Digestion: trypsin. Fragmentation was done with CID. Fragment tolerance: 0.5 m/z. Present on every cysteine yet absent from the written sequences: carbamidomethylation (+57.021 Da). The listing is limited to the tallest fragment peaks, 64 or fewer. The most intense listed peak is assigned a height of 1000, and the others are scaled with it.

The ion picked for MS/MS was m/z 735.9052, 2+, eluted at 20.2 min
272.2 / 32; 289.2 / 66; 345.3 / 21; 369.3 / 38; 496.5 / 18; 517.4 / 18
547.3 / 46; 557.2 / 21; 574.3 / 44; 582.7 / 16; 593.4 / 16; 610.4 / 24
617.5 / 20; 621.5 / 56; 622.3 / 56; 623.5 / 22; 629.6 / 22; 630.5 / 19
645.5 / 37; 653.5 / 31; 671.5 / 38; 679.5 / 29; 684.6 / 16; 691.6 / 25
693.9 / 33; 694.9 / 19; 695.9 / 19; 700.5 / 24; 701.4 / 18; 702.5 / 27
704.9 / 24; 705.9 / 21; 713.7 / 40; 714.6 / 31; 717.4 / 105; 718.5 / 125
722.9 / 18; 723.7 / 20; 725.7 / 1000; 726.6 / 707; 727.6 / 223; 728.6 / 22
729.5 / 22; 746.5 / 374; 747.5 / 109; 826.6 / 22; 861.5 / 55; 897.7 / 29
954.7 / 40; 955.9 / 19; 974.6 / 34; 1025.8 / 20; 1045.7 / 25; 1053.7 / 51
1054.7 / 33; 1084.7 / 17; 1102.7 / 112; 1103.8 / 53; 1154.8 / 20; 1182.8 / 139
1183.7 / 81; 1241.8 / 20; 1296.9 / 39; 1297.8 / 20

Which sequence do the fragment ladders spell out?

The uncharged mass of the precursor at m/z 735.9052 (2+) is 1469.796 Da.

y series read C-terminus first; origin at water plus a proton (19.018):
y2 289.2: +270.2 = a gap that may be N + R (this step gives no order)
y4 517.4: +228.2 = a gap that may be D + L/I, or E + V, or M + P, or N + N (this step gives no order)
y5 574.3: +56.9 = G
y6 645.5: +71.2 = A
y7 746.5: +101.0 = T
y8 861.5: +115.0 = D
y9 974.6: +113.1 = L/I
y10 1045.7: +71.1 = A
y11 1102.7: +57.0 = G
Delta mass, final y ion to intact peptide (MH+): 368.1 = a gap of unknown composition

b ions read from the N-terminal end; the starting point is a proton (1.007):
b? 369.3: +368.3 = a gap of unknown composition
b? 610.4: +241.1 = a gap that may be K/Q + L/I (this step gives no order)
b? 725.7: +115.3 = D
b? 826.6: +100.9 = T
b? 897.7: +71.1 = A
b? 954.7: +57.0 = G
b? 1053.7: +99.0 = V
b? 1182.8: +129.1 = E
b? 1296.9: +114.1 = N
(MH+ - H2O) less the final b ion: 155.9 = R

The steps fix <gap 368.3>GALDTAGVENR, where a mass stands for residues that they leave open. Any L could be I.

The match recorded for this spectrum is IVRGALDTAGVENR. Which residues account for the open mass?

368.3: IVR, 368.254 by calculation
The peptide's calculated mass is 1469.795 Da.

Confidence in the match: 0.99
Assignments: 272.2 y2-NH3, 289.2 y2, 369.3 b3, 517.4 y4, 574.3 y5, 610.4 b6, 645.5 y6, 679.5 y13 2+, 725.7 b7, 729.5 y7-NH3, 746.5 y7, 747.5 y7 iso1, 826.6 b8, 861.5 y8, 897.7 b9, 954.7 b10, 955.9 b10 iso1, 974.6 y9, 1025.8 a11, 1045.7 y10, 1053.7 b11, 1054.7 b11 iso1, 1102.7 y11, 1103.8 y11 iso1, 1154.8 a12, 1182.8 b12, 1183.7 b12 iso1, 1296.9 b13, 1297.8 b13 iso1